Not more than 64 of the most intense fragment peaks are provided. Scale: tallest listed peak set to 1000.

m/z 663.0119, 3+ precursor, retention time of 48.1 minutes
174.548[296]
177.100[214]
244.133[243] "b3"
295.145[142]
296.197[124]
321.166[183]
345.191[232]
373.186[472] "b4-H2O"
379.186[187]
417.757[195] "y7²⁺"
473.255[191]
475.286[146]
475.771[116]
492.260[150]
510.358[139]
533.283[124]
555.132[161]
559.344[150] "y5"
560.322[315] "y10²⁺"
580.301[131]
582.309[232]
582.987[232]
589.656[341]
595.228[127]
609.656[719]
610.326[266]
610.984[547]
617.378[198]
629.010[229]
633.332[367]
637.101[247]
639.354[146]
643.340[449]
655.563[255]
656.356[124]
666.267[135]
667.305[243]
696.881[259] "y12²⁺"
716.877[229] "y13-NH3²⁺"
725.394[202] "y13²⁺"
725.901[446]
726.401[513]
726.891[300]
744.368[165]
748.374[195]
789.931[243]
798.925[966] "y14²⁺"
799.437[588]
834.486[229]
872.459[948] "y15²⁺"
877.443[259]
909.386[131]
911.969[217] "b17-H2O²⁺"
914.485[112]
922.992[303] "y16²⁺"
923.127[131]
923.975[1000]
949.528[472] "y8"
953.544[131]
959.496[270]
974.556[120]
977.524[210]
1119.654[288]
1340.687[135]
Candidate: AATFFGC(cam)IGIDKFGEILK [90%]
Mods: carbamidomethylation on C7
Chemical formula: C93H143N21O25S
Calculated monoisotopic mass: 1986.0285 Da
Mass error: -7.3 ppm
Explained intensity: 28%
Bonds covered: 9 of 17
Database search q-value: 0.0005
Neutral mass: 1986.014 Da

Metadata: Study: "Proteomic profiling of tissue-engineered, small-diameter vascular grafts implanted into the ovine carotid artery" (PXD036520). In terms of species, the sample is from Ovis aries. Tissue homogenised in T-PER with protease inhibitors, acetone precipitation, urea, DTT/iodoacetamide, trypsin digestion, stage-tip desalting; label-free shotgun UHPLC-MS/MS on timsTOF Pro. Proteins were digested with trypsin. The peptides were measured on timsTOF Pro.